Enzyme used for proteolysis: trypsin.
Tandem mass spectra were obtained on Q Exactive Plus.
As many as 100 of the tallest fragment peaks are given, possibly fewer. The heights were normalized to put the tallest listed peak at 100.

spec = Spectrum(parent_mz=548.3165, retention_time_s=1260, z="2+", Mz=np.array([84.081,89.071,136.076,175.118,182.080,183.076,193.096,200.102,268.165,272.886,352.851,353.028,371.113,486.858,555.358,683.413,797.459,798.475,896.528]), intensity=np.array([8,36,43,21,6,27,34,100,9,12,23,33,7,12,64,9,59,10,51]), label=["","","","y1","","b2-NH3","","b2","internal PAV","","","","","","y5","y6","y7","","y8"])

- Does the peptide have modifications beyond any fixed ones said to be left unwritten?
  Nope.

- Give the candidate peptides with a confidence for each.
  AQVNQPAVLR
Match confidence: confident

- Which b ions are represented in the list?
  b2.